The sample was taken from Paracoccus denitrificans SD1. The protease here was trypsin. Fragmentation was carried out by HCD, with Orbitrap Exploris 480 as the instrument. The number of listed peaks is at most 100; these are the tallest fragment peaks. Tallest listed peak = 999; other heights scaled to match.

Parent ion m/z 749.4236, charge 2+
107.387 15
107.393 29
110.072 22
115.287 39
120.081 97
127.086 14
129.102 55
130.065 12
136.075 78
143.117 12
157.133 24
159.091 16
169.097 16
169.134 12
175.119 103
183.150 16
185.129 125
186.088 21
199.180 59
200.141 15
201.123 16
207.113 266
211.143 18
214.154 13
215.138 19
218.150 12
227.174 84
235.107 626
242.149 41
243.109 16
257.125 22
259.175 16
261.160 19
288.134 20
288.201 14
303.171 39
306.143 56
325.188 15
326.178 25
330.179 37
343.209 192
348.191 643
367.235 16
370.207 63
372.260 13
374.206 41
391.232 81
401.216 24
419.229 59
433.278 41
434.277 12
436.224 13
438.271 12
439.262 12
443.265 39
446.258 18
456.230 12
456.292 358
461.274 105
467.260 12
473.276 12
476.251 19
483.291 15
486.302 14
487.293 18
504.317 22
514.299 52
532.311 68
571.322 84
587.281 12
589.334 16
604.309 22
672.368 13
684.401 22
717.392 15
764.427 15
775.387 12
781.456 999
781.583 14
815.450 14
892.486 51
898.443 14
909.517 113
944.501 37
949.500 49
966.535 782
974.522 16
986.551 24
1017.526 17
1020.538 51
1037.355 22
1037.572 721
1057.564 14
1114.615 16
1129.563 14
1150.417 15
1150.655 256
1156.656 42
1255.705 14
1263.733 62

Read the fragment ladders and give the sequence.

The precursor's neutral mass is 1496.833 Da, given m/z 749.4236 and charge 2+.

Beginning at water plus a proton (19.018), read the y ions from the C-terminus:
y1 175.119: +156.101 = R
y3 343.209: +168.090 = perhaps A + P (order unknown)
y4 456.292: +113.083 = L/I
y5 571.322: +115.030 = D
y6 684.401: +113.079 = L/I
y7 781.456: +97.055 = P
y8 909.517: +128.061 = Q
y9 966.535: +57.018 = G
y10 1037.572: +71.037 = A
y11 1150.655: +113.083 = L/I
y12 1263.733: +113.078 = L/I
The gap from the last y ion to the whole peptide (MH+) is 234.11, which corresponds to perhaps A + Y, or F + S, or H + P (order unknown)

b ladder, read from the N-terminal end, beginning with a proton (1.007):
b2 235.107: +234.100 = perhaps A + Y, or F + S, or H + P (order unknown)
b3 348.191: +113.084 = L/I
b4 461.274: +113.083 = L/I
b5 532.311: +71.037 = A
b6 589.334: +57.023 = G
b7 717.392: +128.058 = Q

Combined: (234.100 Da)LLAGQPLDL(168.090 Da)R. These steps give only the mass of each gap. Mass does not tell L from I, so L stands for either.

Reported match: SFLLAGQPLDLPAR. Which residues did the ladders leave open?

SF weighs 234.100, for the gap of 234.100.
PA weighs 168.090, for the gap of 168.090.
Whole peptide: calculated 1496.835 Da, measured 1496.833.

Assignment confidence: confident, 99%
Peak assignments: 175.12 = y1, 343.21 = y3, 456.29 = y4, 571.32 = y5, 684.40 = y6, 781.46 = y7, 391.23 = y7^2, 909.52 = y8, 966.54 = y9, 1037.57 = y10, 1150.66 = y11, 1263.73 = y12, 235.11 = b2, 348.19 = b3, 461.27 = b4, 532.31 = b5, 589.33 = b6, 717.39 = b7, 326.18 = y3-17, 439.26 = y4-17, 764.43 = y7-17, 892.49 = y8-17, 446.26 = y8-18^2, 949.50 = y9-17, 1020.54 = y10-17, 330.18 = b3-18, 443.27 = b4-18, 514.30 = b5-18, 207.11 = a2, 433.28 = a4, 504.32 = a5, 157.13 = internal LA-28, 169.10 = internal PA, 183.15 = internal PL-28, 185.13 = internal LA, 186.09 = internal GQ, 199.18 = internal LL-28, 211.14 = internal PL, 227.17 = internal LL, 242.15 = internal LAG, 257.13 = internal AGQ, 261.16 = internal FL, 370.21 = internal LAGQ, 120.08 = imm F